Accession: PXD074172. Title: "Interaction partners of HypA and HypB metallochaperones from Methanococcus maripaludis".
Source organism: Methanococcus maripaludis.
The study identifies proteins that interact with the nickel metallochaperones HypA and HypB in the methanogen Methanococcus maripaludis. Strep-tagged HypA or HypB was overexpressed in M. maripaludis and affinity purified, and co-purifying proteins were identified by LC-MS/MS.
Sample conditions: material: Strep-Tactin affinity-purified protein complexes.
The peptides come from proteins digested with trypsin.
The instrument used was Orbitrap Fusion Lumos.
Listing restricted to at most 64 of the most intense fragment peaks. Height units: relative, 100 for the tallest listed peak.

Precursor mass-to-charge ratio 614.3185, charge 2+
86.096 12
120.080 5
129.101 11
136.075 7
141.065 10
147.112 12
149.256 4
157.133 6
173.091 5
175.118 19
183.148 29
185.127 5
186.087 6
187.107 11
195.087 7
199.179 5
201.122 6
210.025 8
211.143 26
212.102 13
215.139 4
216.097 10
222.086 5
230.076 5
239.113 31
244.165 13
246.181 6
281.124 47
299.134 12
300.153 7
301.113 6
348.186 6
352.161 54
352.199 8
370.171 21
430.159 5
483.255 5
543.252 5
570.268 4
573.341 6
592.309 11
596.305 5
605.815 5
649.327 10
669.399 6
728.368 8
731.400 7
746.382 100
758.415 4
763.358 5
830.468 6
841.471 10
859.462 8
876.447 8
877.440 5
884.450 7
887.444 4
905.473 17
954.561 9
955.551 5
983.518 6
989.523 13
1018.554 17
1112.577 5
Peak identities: 147.112 y1, 244.165 y2, 763.358 y6, 876.447 y7, 989.523 y8, 239.113 b2, 352.199 b3, 129.101 y1-H2O, 605.815 p-NH3++, 86.096 immonium L/I
Top candidate: THLIEAW(+31.99)TPK
Match confidence: 0.35